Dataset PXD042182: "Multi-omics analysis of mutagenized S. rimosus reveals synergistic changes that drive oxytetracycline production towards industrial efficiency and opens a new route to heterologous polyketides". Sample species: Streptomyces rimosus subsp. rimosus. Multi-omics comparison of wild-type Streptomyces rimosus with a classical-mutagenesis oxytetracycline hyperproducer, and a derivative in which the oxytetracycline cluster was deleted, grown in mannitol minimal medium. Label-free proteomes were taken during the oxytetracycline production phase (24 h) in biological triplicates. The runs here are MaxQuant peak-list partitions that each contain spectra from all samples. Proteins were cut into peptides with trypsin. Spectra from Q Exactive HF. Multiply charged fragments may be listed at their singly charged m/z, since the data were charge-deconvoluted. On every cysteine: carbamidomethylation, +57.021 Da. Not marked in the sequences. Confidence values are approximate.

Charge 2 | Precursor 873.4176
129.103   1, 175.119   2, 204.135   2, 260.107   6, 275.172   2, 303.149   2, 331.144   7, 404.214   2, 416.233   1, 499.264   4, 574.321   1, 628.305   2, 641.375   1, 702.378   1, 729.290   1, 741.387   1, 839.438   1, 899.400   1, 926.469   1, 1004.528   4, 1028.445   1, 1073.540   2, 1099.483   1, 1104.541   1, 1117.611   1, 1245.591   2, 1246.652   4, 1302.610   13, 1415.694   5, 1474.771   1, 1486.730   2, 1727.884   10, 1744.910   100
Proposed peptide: AGMAIGGDFSHQAVEAGK, confident
Chemical formula: C74H116N22O25S
Monoisotopic mass: 1744.8203 Da
Matched intensity: 27%
Bond coverage: 12 of 17
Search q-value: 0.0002
Source protein: ABC transporter-binding protein (SRIMR7_25510, A0ABY3Z5F7)
Observed mass: 1744.821 Da
Order not shown by the fragments: A1-M3, G7-D8, A13-V14, G17-K18
Peak labels:
129.103  y1-H2O
204.135  y2
260.107  b3
275.172  y3
303.149  a4
331.144  b4
404.214  y4
574.321  y6
702.378  y7
839.438  y8
926.469  y9
1073.540  y10
1245.591  y12
1302.610  y13
1415.694  y14
1486.730  y15